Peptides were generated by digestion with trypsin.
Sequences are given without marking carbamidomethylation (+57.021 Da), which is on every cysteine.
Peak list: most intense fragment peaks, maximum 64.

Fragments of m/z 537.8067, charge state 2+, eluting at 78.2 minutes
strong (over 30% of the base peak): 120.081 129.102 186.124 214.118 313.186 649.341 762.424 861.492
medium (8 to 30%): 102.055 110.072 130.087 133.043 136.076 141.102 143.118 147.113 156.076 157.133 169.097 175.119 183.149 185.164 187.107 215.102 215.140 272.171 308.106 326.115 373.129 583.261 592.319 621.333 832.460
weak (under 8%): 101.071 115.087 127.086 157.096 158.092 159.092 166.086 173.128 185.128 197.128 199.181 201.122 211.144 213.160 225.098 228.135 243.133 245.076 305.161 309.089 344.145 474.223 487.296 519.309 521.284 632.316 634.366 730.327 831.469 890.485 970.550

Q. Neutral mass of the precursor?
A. With 1.00728 as the proton mass, (m/z − 1.00728) × 2 = 1073.599 Da.

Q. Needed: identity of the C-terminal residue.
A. Arginine (R).

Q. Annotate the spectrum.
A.
175.119 → y1+ +R
521.284 → y4+ +AQF
592.319 → y5+ +A
649.341 → y6+ +G
762.424 → y7+ +L
861.492 → y8+ +V
214.118 → b2+ +NV
313.186 → b3+ +V
158.092 → y1-NH3+
305.161 → y2-NH3+
632.316 → y6-NH3+
186.124 → a2+
185.164 → VL-CO internal
213.160 → VL internal
101.071 → Q immonium
120.081 → F immonium

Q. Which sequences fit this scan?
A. NVVLGAAQFR - near certain

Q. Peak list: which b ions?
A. b2 and b3.

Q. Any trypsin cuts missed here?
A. It has none.

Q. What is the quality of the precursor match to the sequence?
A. The m/z should be 537.8064 in theory, so the error is +0.6 ppm.

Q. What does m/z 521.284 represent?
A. m/z: 521.284 | Ion: y4+ | Description: the last 4 residues (AQFR), charge 1+